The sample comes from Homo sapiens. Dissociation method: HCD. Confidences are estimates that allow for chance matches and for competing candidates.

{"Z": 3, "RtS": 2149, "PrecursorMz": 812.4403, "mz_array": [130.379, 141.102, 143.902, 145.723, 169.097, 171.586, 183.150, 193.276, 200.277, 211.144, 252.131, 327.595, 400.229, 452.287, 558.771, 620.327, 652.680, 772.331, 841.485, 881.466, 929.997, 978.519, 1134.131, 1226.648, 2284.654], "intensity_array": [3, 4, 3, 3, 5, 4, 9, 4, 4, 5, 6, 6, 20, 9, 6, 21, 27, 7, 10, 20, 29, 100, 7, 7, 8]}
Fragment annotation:
| m/z | ion |
|---|---|
| 400.229 | y3 |
| 841.485 | y7 |
| 1226.648 | y11 |
| 881.466 | y16++ |
| 929.997 | y17++ |
| 978.519 | y18++ |
| 169.097 | b2 |
| 252.131 | b3-H2O |
| 141.102 | a2 |
| 183.150 | internal PI-CO |
| 211.144 | internal PI |
Best hit: APTPIPPPITSHAGQEEALKPQR
How sure: 0.90
Modified residues: none
Formula: C108H175N31O33
Monoisotopic mass: 2434.2969 Da
Error: +0.9 ppm
Backbone bonds with an ion: 7 of 22
Protein's organism: Homo sapiens
Order taken from the database: A1-P2, T3-I5, P8-H12, A13-E16, E17-K20, P21-R23